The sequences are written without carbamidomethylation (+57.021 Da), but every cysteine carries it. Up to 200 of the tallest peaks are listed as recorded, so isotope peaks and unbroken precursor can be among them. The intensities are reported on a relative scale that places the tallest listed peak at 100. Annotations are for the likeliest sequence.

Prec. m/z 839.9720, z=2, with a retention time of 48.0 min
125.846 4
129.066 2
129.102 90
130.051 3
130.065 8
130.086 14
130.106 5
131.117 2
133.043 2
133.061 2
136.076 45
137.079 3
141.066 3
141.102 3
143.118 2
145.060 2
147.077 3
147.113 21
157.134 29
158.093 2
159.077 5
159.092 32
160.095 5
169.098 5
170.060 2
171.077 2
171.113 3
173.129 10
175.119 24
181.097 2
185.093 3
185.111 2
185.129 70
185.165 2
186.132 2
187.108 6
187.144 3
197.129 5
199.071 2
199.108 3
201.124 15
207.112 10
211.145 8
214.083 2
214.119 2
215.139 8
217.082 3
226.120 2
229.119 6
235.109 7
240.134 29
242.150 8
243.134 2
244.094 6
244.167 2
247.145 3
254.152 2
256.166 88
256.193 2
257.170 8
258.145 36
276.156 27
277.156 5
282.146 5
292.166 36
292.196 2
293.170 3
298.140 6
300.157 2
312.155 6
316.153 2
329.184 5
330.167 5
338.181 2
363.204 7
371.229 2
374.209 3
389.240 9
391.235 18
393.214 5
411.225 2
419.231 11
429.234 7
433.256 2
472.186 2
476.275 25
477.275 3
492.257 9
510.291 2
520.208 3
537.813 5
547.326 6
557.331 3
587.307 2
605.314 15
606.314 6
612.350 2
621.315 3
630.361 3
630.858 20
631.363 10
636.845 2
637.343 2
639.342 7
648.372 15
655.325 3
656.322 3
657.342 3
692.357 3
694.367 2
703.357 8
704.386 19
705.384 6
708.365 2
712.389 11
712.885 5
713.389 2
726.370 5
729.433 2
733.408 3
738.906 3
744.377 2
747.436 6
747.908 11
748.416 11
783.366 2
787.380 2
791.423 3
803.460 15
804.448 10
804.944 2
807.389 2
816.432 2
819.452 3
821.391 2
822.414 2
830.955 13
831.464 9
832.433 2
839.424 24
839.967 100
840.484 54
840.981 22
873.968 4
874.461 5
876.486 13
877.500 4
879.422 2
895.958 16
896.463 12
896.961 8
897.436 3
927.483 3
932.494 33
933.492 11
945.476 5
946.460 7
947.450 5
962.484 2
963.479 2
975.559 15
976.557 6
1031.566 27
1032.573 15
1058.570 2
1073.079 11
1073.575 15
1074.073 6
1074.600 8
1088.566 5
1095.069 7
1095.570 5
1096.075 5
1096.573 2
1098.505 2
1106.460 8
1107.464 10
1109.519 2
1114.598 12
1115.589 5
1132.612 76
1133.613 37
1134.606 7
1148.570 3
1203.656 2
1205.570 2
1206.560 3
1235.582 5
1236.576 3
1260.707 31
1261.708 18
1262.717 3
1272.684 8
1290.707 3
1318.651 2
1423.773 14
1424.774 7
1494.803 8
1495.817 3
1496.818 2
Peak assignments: 147.11 y1 +K, 276.16 y2 +E, 389.24 y3 +I, 476.28 y4 +S, 605.31 y5 +E, 704.39 y6 +V, 803.46 y7 +V, 932.49 y8 +E, 1031.57 y9 +V, 1132.61 y10 +T, 1260.71 y11 +K, 630.86 y11++, 1423.77 y12 +Y, 712.39 y12++, 1494.80 y13 +A, 747.91 y13++, 804.45 y14++ +L, 185.13 b2 +AL, 256.17 b3 +A, 419.23 b4 +Y, 547.33 b5 +K, 648.37 b6 +T, 747.44 b7 +V, 876.49 b8 +E, 975.56 b9 +V, 537.81 b10++ +V, 1203.66 b11 +E, 1290.71 b12 +S, 129.10 y1-H2O, 130.09 y1-NH3, 258.15 y2-H2O, 371.23 y3-H2O, 587.31 y5-H2O, 1114.60 y10-H2O, 738.91 y13-H2O++, 630.36 b6-H2O, 729.43 b7-H2O, 1272.68 b12-H2O, 636.85 b12-H2O++, 637.34 b12-NH3++, 157.13 a2, 391.24 a4, 830.96 precursor-H2O++, 839.97 precursor++, 173.13 internal TV-CO, 199.07 internal ES-H2O, 201.12 internal TV, 207.11 internal AY-CO, 215.14 internal IE-CO, 217.08 internal ES, 229.12 internal VE, 235.11 internal AY, 243.13 internal IE, 292.17 internal YK, 298.14 internal VES-H2O, 312.16 internal TVE-H2O, 316.15 internal VES, 330.17 internal TVE, 363.20 internal AYK, 393.21 internal YKT, 429.23 internal TVEV, 136.08 imm(Y), 137.08 imm(Y) 13C, 186.13 b2 13C, 257.17 b3 13C, 293.17 internal YK 13C, 477.28 y4 13C, 606.31 y5 13C, 631.36 y11++ 13C, 705.38 y6 13C, 712.89 y12++ 13C, 713.39 y12++ 13C2, 748.42 y13++ 13C, 804.94 y14++ 13C, 831.46 precursor-H2O++ 13C, 933.49 y8 13C, 976.56 b9 13C, 1032.57 y9 13C, 1133.61 y10 13C, 1134.61 y10 13C2, 1261.71 y11 13C, 1262.72 y11 13C2, 1424.77 y12 13C, 1495.82 y13 13C, 1496.82 y13 13C2
First choice: ALAYKTVEVVESIEK (99%)
Formula: C76H127N17O25
Theoretical neutral mass: 1677.9189 Da
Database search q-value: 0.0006
Protein match: Filensin (BFSP1, Q12934)
Protein positions: 616-630
Precursor neutral mass: 1677.929 Da

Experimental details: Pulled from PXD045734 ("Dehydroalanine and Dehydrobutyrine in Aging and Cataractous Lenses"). The material is from Homo sapiens. Experimental condition: material: lens fiber cells; extract: urea-insoluble fraction; lens region: inner nucleus. The peptides result from digestion with trypsin. Acquisition: HCD on Q Exactive.